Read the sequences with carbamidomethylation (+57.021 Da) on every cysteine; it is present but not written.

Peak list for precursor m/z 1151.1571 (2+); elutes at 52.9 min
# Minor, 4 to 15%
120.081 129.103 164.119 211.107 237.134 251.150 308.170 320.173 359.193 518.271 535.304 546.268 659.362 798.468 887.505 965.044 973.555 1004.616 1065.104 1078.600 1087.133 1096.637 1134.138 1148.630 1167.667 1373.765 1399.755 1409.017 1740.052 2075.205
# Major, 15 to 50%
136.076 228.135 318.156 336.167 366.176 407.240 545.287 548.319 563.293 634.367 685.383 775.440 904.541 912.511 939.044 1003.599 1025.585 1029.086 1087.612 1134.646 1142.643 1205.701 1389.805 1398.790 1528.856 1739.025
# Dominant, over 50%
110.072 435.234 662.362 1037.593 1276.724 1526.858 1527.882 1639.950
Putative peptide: VQPTHVIHLAAMVGGLFRNIK
Confidence: 99%
Elemental formula: C105H173N31O25S | Calculated mass: 2300.2940 Da | Precursor mass error: +2.5 ppm | Matched intensity: 74% | From protein: GDP-L-fucose synthase (GFUS, Q13630) | Position in protein: 61-81 | Species: Homo sapiens | Order taken from the database: V1-Q2, P3-H5, G14-K21
Fragment assignments: imm H (110.072), imm F (120.081), y1-H2O+ (129.103), b2-NH3+ (211.107), b2+ (228.135), int(HV) (237.134), int(IH) (251.150), int(PTH-H2O) (318.156), int(PTH) (336.167), int(PTHV) (435.234), a5+ (535.304), b5-H2O+ (545.287), b5-NH3+ (546.268), int(PTHVI) (548.319), b5+ (563.293), a6+ (634.367), b6+ (662.362), int(PTHVIH) (685.383), b7+ (775.440), y8-NH3+ (887.505), y8+ (904.541), b8+ (912.511), y9+ (1003.599), b9+ (1025.585), y19-NH3++ (1029.086), y19++ (1037.593), b10-H2O+ (1078.600), b10+ (1096.637), y10+ (1134.646), parent-NH3++ (1142.643), b11+ (1167.667), y11+ (1205.701), y12+ (1276.724), y13+ (1389.805), y14+ (1526.858), y15+ (1639.950), y16+ (1739.025)

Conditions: The origin of the sample is Homo sapiens. Digestion enzyme: trypsin. Fragmentation technique: HCD.